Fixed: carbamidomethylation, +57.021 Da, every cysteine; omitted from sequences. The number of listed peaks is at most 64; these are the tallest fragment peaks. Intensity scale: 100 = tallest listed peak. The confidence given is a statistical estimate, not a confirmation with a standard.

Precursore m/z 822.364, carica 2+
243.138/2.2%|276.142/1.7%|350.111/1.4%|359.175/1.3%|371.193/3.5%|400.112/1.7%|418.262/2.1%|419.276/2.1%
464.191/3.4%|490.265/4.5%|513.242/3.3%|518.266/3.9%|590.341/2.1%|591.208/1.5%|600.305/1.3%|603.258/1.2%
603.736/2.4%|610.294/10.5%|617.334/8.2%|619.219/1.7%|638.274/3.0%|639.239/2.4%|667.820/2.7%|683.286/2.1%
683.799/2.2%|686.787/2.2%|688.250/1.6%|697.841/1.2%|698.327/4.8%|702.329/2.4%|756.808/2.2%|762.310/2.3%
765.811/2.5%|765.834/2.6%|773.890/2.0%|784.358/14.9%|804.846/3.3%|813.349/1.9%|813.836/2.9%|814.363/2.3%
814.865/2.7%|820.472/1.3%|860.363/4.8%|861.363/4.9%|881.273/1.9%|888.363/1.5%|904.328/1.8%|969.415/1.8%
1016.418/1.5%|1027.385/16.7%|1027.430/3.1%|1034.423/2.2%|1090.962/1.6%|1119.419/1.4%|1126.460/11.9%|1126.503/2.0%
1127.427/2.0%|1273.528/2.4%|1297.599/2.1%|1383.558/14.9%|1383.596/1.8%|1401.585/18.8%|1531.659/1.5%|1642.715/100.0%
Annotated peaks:
| m/z | ion |
|---|---|
| 513.24 | y4 |
| 610.29 | y5 |
| 784.36 | y7 |
| 1027.39 | y8 |
| 1126.46 | y9 |
| 1273.53 | y10 |
| 1401.59 | y11 |
| 765.81 | y12²⁺ |
| 243.14 | b2 |
| 371.19 | b3 |
| 518.27 | b4 |
| 617.33 | b5 |
| 860.36 | b6 |
| 1034.42 | b8 |
| 1383.56 | b11 |
| 756.81 | y12-H2O²⁺ |
| 600.31 | b5-NH3 |
| 1016.42 | b8-H2O |
| 683.29 | b11-H2O²⁺ |
| 490.27 | a4 |
| 813.35 | prec-H2O²⁺ |
| 813.84 | prec-NH3²⁺ |
| 464.19 | internal PHDN |
| 861.36 | b6 iso1 |
Leading candidate: IEQFVY(ph)SSPHDNK - 0.99
Calculated monoisotopic mass: 1642.7029 Da | Explained intensity: 45% | Bond coverage: 9 of 12 | Neutral mass: 1642.713 Da | Residues the ladder does not order: H10-D11, N12-K13

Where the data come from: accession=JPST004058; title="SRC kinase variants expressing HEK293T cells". Sample origin: Homo sapiens. Experimental condition: strain: HEK293T; material: cell lysate; extract: TiO2 phosphopeptide enrichment. Enzymatic digestion was performed using trypsin.